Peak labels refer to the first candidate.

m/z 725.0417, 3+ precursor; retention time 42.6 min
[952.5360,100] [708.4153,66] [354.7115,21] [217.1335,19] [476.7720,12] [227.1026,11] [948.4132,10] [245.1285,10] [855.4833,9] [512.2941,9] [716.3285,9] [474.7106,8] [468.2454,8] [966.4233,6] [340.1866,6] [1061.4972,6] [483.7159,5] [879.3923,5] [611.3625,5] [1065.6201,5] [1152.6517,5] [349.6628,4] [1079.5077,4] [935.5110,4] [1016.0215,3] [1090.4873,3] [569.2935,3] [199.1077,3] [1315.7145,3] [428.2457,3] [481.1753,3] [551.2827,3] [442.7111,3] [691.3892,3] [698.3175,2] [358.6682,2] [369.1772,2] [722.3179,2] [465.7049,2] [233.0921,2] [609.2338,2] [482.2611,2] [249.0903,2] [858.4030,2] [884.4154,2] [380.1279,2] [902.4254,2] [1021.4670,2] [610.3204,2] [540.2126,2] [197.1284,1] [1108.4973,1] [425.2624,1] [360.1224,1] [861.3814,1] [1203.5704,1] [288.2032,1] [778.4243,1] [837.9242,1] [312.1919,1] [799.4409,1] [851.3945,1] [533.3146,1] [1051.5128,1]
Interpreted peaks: y2 288.2032; y3 425.2624; y4 512.2941; y5 611.3625; y6 708.4153; y6(2+) 354.7115; y7 855.4833; y7(2+) 428.2457; y8 952.5360; y8(2+) 476.7720; y9 1065.6201; y9(2+) 533.3146; y10 1152.6517; y11 1315.7145; y17(2+) 1016.0215; b4 369.1772; b5 482.2611; b6 610.3204; b8 858.4030; b9 1021.4670; b10 1108.4973; y6-NH3 691.3892; y8-NH3 935.5110; y14-NH3(2+) 837.9242; b10-H2O 1090.4873; b11-H2O 1203.5704; PV internal 197.1284; PE-CO internal 199.1077; PF-CO internal 217.1335; PE internal 227.1026; PF internal 245.1285; TM(ox) internal 249.0903; PEI internal 340.1866; PEIQ internal 468.2454; QTM(ox)Y internal 540.2126; PEIQT internal 569.2935; PEIQTM(ox) internal 716.3285
Ranking:
  AAPEIQTM(ox)YSIPFPVSHIR	near certain
Mods: oxidation on M8; Chemical formula: C99H153N25O28S; Monoisotopic mass: 2172.1038 Da; Precursor mass error: -0.2 ppm; Backbone bonds with an ion: 14 of 18; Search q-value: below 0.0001; Source protein: NADH-ubiquinone oxidoreductase B14 subunit-like protein (CTHT_0023140, G0S4Q3); Residues: 35-53; Residues the ladder does not order: P3-E4, T7-M8, I18-R19

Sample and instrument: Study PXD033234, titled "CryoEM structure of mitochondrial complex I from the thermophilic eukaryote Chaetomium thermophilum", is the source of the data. Sample source (organism): Thermochaetoides thermophila. Recorded for this sample: material: purified mitochondrial complex I. Cleaved with trypsin. Acquisition: HCD on Orbitrap Fusion Lumos.